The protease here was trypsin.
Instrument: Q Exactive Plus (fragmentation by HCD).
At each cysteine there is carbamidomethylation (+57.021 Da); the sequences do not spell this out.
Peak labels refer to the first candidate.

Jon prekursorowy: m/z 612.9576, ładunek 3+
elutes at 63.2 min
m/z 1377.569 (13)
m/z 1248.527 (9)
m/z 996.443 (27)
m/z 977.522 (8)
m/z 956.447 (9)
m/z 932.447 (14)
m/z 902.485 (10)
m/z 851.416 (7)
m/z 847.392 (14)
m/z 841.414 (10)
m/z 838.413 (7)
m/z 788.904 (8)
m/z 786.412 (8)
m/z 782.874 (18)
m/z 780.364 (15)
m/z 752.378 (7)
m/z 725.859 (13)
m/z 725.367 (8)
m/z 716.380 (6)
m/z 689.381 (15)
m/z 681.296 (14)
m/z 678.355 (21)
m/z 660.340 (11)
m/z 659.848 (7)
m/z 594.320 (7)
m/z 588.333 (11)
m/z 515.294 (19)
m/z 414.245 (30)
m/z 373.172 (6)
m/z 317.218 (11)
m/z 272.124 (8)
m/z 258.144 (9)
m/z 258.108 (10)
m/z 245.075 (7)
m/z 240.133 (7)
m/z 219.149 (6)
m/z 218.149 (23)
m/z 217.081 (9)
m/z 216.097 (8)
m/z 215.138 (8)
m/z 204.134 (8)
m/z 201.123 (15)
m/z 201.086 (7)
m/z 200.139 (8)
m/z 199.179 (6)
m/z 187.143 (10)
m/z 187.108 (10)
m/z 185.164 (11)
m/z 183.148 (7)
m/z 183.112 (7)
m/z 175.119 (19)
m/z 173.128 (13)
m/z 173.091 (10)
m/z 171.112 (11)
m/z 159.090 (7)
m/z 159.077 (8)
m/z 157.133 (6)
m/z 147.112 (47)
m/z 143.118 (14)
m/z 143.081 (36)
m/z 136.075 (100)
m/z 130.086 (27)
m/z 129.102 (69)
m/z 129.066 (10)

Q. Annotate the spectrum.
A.
175.119 → y1 +R
414.245 → y4 +PAA
515.294 → y5 +T
678.355 → y6 +Y
841.414 → y7 +Y
956.447 → y8 +D
681.296 → b5
780.364 → b6 +V
996.443 → b8 +TD
660.340 → y6-H2O
183.112 → b2-CH4SO
932.447 → b8-CH4SO
752.378 → a6
240.133 → internal-PAA
136.075 → imm Y

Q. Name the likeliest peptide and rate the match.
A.
1) M(+15.99)VRDYVTDYYTPAAR (99%)
Likely also present: AAEDMMNREVTGVDVAK [z=3] - b2 143.081, y1 147.112, y2 218.149, b3 272.124, y3 317.218, y6 588.333, y7 689.381, b11 1248.527